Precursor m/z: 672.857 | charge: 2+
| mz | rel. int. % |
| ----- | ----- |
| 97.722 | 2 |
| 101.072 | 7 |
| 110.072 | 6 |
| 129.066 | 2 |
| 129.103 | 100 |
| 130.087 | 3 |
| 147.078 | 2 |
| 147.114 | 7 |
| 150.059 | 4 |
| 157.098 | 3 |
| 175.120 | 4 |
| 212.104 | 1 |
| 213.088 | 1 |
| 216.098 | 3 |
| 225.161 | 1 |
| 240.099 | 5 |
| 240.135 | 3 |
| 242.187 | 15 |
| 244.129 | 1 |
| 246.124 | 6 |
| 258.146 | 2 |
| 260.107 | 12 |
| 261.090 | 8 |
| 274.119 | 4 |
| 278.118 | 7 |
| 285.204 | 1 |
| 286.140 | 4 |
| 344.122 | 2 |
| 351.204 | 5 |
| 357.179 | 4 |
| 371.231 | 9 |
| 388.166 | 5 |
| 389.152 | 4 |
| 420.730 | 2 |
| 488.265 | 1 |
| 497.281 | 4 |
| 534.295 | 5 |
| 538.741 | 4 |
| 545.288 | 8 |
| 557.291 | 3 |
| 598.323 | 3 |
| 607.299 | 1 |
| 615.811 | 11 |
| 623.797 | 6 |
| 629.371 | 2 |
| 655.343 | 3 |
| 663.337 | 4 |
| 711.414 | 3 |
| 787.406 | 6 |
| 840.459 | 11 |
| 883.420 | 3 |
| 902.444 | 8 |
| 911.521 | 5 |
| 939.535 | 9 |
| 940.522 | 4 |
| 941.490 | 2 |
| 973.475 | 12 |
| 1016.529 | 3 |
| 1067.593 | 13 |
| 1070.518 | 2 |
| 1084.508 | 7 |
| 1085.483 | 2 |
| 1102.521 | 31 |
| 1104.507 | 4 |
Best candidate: RKPDTIEVQQM
Conf.: near certain, 99%
Next best: nothing close
Formula: C56H97N17O19S
Explained intensity: 23%
Protein match: FERM domain-containing protein (NEMVEDRAFT_v1g247943, A7SXF9)
Species: Nematostella vectensis
Neutral mass: 1343.699 Da
Peak labels: b9 = 1067.593; y2-H2O = 260.107; b7 = 840.459; b8 = 939.535; y2-NH3 = 261.090; imm(Q) = 101.072; y2 = 278.118; b9++ = 534.295; y3-H2O = 388.166; y1 = 150.059; y3-NH3 = 389.152; b4 = 497.281; b5 = 598.323; b6 = 711.414; b7++ = 420.730; b2 = 285.204

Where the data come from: Sample from Nematostella vectensis. Recorded for this sample: material: whole polyps (3 females pooled); strain: North Carolina population; treatment: control (20 °C, normal conditions). Digestion protease: trypsin. Which instrument and fragmentation? Q Exactive and HCD.